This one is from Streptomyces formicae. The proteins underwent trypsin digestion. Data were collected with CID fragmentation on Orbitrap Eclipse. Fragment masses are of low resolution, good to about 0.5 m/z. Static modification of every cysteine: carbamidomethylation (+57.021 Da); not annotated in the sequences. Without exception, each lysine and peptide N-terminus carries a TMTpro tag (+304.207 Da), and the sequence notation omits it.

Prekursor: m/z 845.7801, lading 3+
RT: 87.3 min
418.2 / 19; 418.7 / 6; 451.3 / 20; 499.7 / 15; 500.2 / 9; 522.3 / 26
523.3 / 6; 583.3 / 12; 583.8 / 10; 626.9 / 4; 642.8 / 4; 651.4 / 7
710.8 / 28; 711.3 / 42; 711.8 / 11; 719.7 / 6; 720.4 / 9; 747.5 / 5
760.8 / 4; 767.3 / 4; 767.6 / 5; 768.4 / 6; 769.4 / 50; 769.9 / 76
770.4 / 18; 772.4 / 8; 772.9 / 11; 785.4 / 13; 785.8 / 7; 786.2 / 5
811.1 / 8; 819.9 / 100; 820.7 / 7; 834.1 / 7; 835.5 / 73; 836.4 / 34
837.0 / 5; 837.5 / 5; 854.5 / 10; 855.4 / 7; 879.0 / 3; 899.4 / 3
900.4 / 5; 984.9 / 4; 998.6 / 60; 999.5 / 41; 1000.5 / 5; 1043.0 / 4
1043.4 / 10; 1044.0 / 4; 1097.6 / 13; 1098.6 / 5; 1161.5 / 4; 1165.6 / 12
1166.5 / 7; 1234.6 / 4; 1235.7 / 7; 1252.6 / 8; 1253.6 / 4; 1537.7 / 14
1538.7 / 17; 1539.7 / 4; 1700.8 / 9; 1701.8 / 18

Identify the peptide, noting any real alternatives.
YADLSPDVSWVYPSEAK - 99%

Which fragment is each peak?
418.2 = y5^2, 451.3 = y1, 499.7 = y6^2, 522.3 = y2, 523.3 = y2 iso1, 583.3 = b8^2, 626.9 = b9^2, 642.8 = y8^2, 651.4 = y3, 711.3 = b10-18^2, 720.4 = b10^2 or y4-18, 767.3 = b4, 769.4 = b11^2, 835.5 = y5, 836.4 = y5 iso1, 854.5 = b5, 899.4 = b13^2, 998.6 = y6, 999.5 = y6 iso1, 1043.4 = b16^2, 1097.6 = y7, 1098.6 = y7 iso1, 1165.6 = b8, 1166.5 = b8 iso1, 1234.6 = b9-18, 1252.6 = b9, 1253.6 = b9 iso1, 1537.7 = b11, 1700.8 = b12

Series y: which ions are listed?
y1, y2, y3, y5, y6, y7 and y8.

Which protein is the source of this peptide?
Secreted protein (KY5_3374c, A0A291Q9U0), residues 92 to 108.